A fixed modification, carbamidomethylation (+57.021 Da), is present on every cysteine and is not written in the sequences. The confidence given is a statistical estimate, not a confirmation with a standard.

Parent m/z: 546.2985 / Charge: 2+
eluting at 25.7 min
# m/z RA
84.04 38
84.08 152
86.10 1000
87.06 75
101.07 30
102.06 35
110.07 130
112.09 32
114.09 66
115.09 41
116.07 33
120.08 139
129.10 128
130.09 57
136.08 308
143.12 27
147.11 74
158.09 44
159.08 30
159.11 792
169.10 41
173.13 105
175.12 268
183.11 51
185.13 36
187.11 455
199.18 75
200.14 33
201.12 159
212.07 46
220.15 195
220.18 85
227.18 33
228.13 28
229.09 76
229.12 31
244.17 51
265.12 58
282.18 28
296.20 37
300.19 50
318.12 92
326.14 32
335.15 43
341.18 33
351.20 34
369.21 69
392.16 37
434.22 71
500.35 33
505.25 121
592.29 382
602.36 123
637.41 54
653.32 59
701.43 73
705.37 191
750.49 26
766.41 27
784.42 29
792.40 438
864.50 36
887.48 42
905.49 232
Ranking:
1) SVLSLSAVCR [0.99]
Elemental formula: C45H82N14O15S | Monoisotopic mass: 1090.5805 Da | Error: +1.8 ppm | Share of listed intensity explained: 64% | Precursor neutral mass: 1090.582 Da
Peak assignments: 175.12 y1 +R | 335.15 y2 +C | 434.22 y3 +V | 505.25 y4 +A | 592.29 y5 +S | 705.37 y6 +L | 792.40 y7 +S | 905.49 y8 +L | 187.11 b2 +SV | 300.19 b3 +L | 158.09 y1-NH3 | 318.12 y2-NH3 | 887.48 y8-H2O | 169.10 b2-H2O | 282.18 b3-H2O | 369.21 b4-H2O | 159.11 a2 | 159.08 int SA | 173.13 int LS-CO | 183.11 int LS-H2O | 201.12 int LS | 86.10 imm(L/I) | 112.09 imm(R-NH3)

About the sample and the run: Protein digestion was performed with trypsin. Mass spectrometer: Q Exactive HF. Fragmentation method: HCD.